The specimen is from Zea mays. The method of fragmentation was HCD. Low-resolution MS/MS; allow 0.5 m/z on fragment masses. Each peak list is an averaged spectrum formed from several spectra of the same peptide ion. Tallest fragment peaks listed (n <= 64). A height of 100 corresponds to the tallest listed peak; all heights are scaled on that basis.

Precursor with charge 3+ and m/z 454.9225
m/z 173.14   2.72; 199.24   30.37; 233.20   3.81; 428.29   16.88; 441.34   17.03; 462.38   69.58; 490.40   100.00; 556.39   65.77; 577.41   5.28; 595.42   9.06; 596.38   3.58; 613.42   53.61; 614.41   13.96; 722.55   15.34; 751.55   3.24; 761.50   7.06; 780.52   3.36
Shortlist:
- RGYLLFGPPGTGK (prob. 0.90)
Mods: none | Theoretical neutral mass: 1361.7456 Da | Explained intensity: 84% | Backbone bonds with an ion: 3 of 12 | Order not fixed by the main ion series: R1-L4, L5-F6, P8-K13
Identified fragments: b4 = 490.40, a4 = 462.38, y6 = 556.39, y7 = 613.42, y5-H2O = 441.34, y9-H2O++ = 428.29, a6 = 722.55, y7 isotope = 614.41